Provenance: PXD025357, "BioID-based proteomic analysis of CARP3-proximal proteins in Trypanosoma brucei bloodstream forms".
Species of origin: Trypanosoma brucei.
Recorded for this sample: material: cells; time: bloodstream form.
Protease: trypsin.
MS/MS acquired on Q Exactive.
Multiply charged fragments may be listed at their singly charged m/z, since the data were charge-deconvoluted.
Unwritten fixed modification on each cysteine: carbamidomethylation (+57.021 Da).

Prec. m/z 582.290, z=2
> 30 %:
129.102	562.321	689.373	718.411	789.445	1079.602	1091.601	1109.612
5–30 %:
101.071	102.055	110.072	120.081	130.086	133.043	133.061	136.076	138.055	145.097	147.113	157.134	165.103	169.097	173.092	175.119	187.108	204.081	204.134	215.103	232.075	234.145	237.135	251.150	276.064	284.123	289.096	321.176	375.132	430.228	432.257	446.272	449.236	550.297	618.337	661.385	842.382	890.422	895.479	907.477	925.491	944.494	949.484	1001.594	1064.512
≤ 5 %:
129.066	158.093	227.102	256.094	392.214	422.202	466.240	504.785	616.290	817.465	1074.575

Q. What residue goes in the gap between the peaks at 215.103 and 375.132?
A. Taking the difference yields 160.029, in agreement with cysteine (C) with carbamidomethylation, residue mass 160.031.

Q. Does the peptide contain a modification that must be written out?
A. Nope.

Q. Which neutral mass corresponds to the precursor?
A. Multiplying (m/z − 1.00728) by 2 gives a neutral mass of 1162.565 Da.

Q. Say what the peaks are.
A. {"147.113": "y1", "234.145": "y2", "321.176": "y3", "392.214": "y4", "449.236": "y5", "562.321": "y6", "661.385": "y7", "718.411": "y8", "789.445": "y9", "949.484": "y10", "1064.512": "y11", "215.103": "b2", "375.132": "b3", "129.102": "y1-18", "130.086": "y1-17", "466.240": "y10-18(2+)", "187.108": "a2", "289.096": "int CAG", "133.043": "immonium C(cam)"}

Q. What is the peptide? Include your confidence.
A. VDCAGVLGASSK (99%)

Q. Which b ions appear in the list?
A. b2 and b3.

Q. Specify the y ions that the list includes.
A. y1, y2, y3, y4, y5, y6, y7, y8, y9, y10 and y11.